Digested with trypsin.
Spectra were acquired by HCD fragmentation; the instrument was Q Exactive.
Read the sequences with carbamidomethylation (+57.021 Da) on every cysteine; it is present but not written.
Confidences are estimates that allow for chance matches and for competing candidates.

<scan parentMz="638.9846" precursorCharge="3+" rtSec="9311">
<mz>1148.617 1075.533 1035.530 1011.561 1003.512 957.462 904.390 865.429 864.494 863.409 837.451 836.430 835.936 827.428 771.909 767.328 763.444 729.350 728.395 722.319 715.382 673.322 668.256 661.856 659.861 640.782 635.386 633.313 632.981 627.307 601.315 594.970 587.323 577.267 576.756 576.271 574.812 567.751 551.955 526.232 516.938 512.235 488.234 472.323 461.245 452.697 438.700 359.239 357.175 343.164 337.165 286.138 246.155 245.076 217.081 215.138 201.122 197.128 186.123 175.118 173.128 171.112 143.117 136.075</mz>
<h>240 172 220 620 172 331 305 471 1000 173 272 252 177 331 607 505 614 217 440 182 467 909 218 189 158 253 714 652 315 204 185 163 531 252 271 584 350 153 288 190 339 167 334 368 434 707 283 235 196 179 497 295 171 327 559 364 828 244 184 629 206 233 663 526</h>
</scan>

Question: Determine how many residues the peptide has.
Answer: Peptide length = 16 residues.

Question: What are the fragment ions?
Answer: {"Y immonium": 136.08, "AV-CO internal": 143.12, "AV internal": 171.11, "y1": 175.12, "a2": 217.08, "b2": 245.08, "y2": 246.16, "y3": 359.24, "b8++": 452.70, "y4": 472.32, "b9++": 526.23, "b10-H2O++": 567.75, "y9++": 574.81, "b10++": 576.76, "parent-H2O+++": 632.98, "parent-NH3+++": 633.31, "y5": 635.39, "b11++": 640.78, "y11++": 659.86, "b6": 668.26, "b12++": 722.32, "y12++": 728.40, "y6": 763.44, "b7": 767.33, "y13++": 771.91, "y14-NH3++": 827.43, "y14++": 835.94, "y14++ isotope": 836.43, "y7": 864.49, "b8": 904.39, "y8": 1011.56, "y9": 1148.62}

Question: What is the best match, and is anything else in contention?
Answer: DEQSHAVHFTQYLIAR
Conf.: very strong
Alternatives: none

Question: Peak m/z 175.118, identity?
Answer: m/z 175.118 corresponds to y1, i.e. the last residue (R), charge 1+.

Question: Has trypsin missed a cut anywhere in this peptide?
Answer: No missed sites.

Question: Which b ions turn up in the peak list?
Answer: b2, b6, b7, b8, b9, b10, b11 and b12.